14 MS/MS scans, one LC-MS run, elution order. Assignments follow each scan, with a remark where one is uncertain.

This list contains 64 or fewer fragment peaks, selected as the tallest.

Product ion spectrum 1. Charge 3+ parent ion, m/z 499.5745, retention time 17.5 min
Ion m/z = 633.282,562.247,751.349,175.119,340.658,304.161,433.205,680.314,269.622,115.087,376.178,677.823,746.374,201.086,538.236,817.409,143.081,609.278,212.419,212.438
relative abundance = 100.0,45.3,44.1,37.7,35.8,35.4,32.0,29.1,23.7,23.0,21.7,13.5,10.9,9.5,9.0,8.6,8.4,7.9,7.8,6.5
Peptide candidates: {"AAHREDALAEEQ[+0.9840]R": "98%"}
Fragment assignments:
175.12: y(1)
304.16: y(2)
433.21: y(3)
562.25: y(4)
633.28: y(5)
746.37: y(6)
817.41: y(7)
677.82: y(11)++
143.08: b(2)
680.31: b(6)
340.66: b(6)++
751.35: b(7)
376.18: b(7)++
115.09: a(2)
201.09: AE internal
538.24: HRED internal

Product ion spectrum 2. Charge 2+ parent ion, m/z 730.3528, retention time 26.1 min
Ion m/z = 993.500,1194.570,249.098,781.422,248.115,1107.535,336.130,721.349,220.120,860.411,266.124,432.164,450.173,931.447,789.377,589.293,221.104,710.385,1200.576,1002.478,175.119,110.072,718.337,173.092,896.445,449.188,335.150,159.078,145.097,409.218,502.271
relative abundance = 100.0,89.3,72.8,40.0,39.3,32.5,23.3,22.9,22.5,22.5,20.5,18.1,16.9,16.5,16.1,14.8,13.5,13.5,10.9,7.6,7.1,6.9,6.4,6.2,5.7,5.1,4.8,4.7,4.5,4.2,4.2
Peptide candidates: no reliable match

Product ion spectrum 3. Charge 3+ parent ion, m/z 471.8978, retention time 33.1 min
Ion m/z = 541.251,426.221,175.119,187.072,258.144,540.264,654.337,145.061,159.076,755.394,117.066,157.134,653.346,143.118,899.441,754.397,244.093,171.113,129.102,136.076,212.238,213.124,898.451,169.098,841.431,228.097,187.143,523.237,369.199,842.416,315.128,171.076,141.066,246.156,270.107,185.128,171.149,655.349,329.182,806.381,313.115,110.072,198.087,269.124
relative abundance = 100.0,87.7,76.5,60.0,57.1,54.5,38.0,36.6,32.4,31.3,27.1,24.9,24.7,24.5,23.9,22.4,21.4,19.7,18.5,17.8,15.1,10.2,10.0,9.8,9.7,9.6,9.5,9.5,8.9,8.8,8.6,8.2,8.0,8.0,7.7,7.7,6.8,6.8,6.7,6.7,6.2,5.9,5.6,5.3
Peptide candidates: {"SGLADAGSTLNGGHR at M+1": "60%", "SGLADAGSTLN[+0.9840]GGHR": "15%", "anything else": "25%"}
Either deamidation, or the instrument picked a heavier isotope.
Fragment assignments (best match):
175.12: y(1)
369.20: y(3)
426.22: y(4)
540.26: y(5)
653.35: y(6)
754.40: y(7)
841.43: y(8)
898.45: y(9)
145.06: b(2)
258.14: b(3)
329.18: b(4)
523.24: y(5)-NH3
117.07: a(2)
143.12: GL-CO internal
157.13: LA-CO internal
159.08: AD-CO internal
171.11: GL internal
185.13: LA internal
187.07: AD internal
244.09: DAG internal
315.13: ADAG internal
110.07: Imm-H
755.39: y(7) isotope

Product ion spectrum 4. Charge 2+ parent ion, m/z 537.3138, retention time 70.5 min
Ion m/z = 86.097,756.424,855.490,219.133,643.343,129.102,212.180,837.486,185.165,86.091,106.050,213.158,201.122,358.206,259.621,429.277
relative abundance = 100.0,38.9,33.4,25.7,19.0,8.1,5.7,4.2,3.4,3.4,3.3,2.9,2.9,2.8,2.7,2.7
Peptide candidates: {"KQTN[+0.9840]GLLVLS": "95%"}
Fragment assignments:
106.05: y(1)
219.13: y(2)
358.21: b(3)
643.34: b(6)
756.42: b(7)
855.49: b(8)
201.12: y(2)-H2O
837.49: b(8)-H2O
185.17: LV-CO internal
213.16: LV internal
86.10: Imm-L/I

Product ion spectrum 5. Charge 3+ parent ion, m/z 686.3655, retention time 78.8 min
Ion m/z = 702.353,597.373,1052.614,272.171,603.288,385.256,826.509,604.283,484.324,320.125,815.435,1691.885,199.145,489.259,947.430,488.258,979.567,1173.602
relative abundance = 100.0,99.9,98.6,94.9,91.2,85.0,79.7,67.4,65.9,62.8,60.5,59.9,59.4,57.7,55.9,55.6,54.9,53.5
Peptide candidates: {"VRVELPVADC[+57.0215]TIVDAAGNR at M+2": "90%"}
Fragment assignments:
488.26: y(5)
603.29: y(6)
702.35: y(7)
815.44: y(8)
597.37: b(5)
979.57: b(9)
1691.89: b(16)-H2O

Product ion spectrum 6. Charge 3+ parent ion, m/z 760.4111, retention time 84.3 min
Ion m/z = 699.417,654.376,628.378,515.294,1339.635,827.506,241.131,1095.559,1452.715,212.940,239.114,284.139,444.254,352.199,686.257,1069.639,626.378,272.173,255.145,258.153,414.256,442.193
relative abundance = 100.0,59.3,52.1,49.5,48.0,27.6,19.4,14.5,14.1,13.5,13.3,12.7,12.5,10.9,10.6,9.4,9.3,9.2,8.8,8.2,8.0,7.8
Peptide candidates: no peptide assigned

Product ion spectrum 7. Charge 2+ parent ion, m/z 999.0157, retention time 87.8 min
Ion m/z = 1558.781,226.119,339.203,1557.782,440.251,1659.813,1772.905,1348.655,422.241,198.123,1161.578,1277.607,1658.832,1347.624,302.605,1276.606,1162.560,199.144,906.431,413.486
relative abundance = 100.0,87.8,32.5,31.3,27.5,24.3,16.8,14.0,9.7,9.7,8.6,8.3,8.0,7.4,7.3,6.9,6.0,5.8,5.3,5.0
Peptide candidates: {"PQITPIADTAQDLELSER": "90%"}
Fragment assignments:
1161.58: y(10)
1276.61: y(11)
1557.78: y(14)
1658.83: y(15)
226.12: b(2)
339.20: b(3)
440.25: b(4)
422.24: b(4)-H2O
198.12: a(2)
1277.61: y(11) isotope

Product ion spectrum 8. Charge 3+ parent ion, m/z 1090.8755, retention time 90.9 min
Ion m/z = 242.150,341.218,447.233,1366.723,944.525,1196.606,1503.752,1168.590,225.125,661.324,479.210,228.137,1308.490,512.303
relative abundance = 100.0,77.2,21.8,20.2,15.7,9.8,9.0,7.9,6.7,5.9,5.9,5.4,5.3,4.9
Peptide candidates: {"IQVIYSDDPATIDYTAHGIHDAIVVDNTGR at M+1": "90%"}
Fragment assignments:
447.23: y(4)
661.32: y(6)
944.53: y(9)
1196.61: y(11)
1366.72: y(13)
1503.75: y(14)
1168.59: y(22)++
242.15: b(2)
341.22: b(3)
225.13: b(2)-NH3
228.14: QV internal

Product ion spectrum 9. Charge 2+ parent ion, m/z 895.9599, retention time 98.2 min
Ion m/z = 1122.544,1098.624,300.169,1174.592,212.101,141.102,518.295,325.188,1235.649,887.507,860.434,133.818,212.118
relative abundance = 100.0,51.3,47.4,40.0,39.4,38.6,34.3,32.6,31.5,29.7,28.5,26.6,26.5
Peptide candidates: {"IWQQIFDN[+0.9840]NLGASGVK": "45%", "IWQQIFDNN[+0.9840]LGASGVK": "40%"}
These differ only in where the modification sits.
Fragment assignments (best match):
518.30: y(6)
860.43: y(9)
1122.54: y(11)
1235.65: y(12)
300.17: b(2)

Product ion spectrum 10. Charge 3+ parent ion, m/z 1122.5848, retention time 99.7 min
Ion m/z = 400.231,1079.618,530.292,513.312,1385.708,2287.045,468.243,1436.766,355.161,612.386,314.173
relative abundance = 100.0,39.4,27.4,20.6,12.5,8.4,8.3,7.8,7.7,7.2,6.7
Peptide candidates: {"LQLANTSDRDATVTLESLDGGQPQEIVIPAGR at M+1": "60%", "anything else": "40%"}
Fragment assignments:
400.23: y(4)
513.31: y(5)
612.39: y(6)
1079.62: y(10)
1436.77: y(14)
1385.71: b(13)
355.16: PQE internal

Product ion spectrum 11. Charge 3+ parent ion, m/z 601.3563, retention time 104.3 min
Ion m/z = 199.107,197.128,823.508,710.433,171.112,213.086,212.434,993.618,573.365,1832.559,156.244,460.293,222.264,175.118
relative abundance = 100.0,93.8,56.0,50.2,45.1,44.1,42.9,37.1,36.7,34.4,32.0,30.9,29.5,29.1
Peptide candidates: {"VPTPDVSLAVLHLTIAR": "90%"}
Fragment assignments:
175.12: y(1)
460.29: y(4)
573.37: y(5)
710.43: y(6)
823.51: y(7)
993.62: y(9)
197.13: b(2)
171.11: AV internal
199.11: PT internal
213.09: PD internal

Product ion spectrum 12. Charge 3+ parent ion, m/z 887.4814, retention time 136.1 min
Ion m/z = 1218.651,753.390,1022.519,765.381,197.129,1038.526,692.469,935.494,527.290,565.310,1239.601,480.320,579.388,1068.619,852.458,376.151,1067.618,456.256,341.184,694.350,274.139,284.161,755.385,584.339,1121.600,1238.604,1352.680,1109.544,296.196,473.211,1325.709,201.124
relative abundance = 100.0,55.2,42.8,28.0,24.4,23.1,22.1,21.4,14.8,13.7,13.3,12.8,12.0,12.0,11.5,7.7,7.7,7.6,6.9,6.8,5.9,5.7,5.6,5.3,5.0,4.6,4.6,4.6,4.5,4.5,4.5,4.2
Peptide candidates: {"VPVVLAIPYDVAALEAGEVPEAPSPR at M+1": "90%"}
Fragment assignments:
456.26: y(4)
527.29: y(5)
753.39: y(7)
852.46: y(8)
1038.53: y(10)
1109.54: y(11)
1238.60: y(12)
197.13: b(2)
296.20: b(3)
579.39: b(6)
692.47: b(7)
1067.62: b(10)
376.15: PYD internal
480.32: PVVLA internal
1068.62: b(10) isotope
1239.60: y(12) isotope

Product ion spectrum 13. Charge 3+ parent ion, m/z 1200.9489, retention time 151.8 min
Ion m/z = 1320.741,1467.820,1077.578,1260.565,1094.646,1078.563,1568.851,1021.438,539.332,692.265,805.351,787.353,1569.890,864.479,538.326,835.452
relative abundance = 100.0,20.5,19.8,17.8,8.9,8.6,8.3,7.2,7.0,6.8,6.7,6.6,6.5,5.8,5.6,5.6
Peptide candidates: {"DTTTGDTLTDPAAPVVLESM[+15.9949]TFPEPVIEVAIEPK at M+1": "60%", "anything else": "40%"}
Fragment assignments:
1094.65: y(10)
1320.74: y(12)
1467.82: y(13)
1568.85: y(14)
692.27: b(7)
805.35: b(8)
1021.44: b(10)
1260.57: b(13)
787.35: b(8)-H2O
538.33: PVVLE internal
539.33: PVVLE internal isotope

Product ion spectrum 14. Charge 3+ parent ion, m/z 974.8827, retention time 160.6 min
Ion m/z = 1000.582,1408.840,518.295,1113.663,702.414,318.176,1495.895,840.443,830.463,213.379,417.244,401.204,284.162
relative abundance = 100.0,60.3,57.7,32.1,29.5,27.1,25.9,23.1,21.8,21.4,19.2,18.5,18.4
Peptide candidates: {"TAIDPTVAAGAAQFLSPVVLGLQALTVNGK": "90%"}
Fragment assignments:
318.18: y(3)
417.24: y(4)
518.30: y(5)
702.41: y(7)
830.46: y(8)
1000.58: y(10)
1113.66: y(11)
1408.84: y(14)
1495.90: y(15)
401.20: b(4)
840.44: b(9)
284.16: SPV internal

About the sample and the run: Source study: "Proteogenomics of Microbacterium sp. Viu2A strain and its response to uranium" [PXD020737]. Sample organism: Microbacterium sp. Recorded for this sample: strain: Viu2A. Digested with trypsin. MS/MS acquired on Q Exactive HF.